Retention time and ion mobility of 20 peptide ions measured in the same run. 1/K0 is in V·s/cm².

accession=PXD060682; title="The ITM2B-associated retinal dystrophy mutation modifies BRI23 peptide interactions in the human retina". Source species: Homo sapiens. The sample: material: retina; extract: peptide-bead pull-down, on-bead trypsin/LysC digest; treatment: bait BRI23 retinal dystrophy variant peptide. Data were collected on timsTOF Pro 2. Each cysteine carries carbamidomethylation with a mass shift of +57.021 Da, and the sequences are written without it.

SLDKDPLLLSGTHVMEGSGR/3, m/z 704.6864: 28.3 min, 1/K0 0.995
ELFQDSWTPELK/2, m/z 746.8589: 34.7 min, 1/K0 1.020
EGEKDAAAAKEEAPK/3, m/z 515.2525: 6.0 min, 1/K0 0.860
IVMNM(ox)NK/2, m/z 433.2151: 12.2 min, 1/K0 0.766
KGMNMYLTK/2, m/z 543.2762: 14.7 min, 1/K0 0.873
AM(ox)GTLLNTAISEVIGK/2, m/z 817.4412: 41.9 min, 1/K0 1.094
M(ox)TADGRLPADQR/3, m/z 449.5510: 9.8 min, 1/K0 0.773
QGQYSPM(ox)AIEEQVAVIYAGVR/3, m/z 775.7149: 42.2 min, 1/K0 1.028
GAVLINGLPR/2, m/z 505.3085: 11.1 min, 1/K0 0.861
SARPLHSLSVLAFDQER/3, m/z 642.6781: 28.9 min, 1/K0 0.972
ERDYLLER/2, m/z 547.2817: 15.3 min, 1/K0 0.885
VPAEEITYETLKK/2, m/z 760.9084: 21.3 min, 1/K0 1.044
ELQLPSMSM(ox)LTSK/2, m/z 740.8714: 37.5 min, 1/K0 1.018
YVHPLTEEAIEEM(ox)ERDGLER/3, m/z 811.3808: 33.8 min, 1/K0 1.050
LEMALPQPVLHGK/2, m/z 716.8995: 29.3 min, 1/K0 1.016
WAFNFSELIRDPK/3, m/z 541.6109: 41.2 min, 1/K0 0.843
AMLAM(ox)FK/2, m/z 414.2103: 29.4 min, 1/K0 0.763
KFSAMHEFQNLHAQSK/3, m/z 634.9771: 17.4 min, 1/K0 0.890
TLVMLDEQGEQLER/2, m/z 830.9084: 28.7 min, 1/K0 1.068
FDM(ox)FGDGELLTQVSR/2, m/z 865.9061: 39.7 min, 1/K0 1.095